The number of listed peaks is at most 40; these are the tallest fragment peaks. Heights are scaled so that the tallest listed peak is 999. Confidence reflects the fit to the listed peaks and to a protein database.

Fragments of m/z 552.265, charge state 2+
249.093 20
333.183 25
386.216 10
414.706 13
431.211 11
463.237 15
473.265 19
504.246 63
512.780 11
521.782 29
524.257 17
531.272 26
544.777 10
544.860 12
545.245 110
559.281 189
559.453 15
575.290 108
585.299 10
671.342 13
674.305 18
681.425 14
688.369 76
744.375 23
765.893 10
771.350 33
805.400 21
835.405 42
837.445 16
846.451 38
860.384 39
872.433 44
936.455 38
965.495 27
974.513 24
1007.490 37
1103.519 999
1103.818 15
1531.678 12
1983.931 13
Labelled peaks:
m/z 333.18: y3 +TGR
m/z 559.28: y5 +PE
m/z 674.31: y6 +D
m/z 860.38: y7 +W
m/z 545.25: b4
m/z 771.35: b6 +PE
m/z 1103.52: parent
Best candidate: SRWDPETGR - confident, 99%
Mods: none
Formula: C46H70N16O16
Theoretical neutral mass: 1102.5156 Da
Intensity explained: 62%
Bonds covered: 4 of 8
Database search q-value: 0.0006
Precursor neutral mass: 1102.515 Da

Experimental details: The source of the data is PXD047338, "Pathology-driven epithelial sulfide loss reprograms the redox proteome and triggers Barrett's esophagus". Species of origin: Homo sapiens. The protein sample was treated with trypsin for digestion. Recorded on timsTOF Pro 2.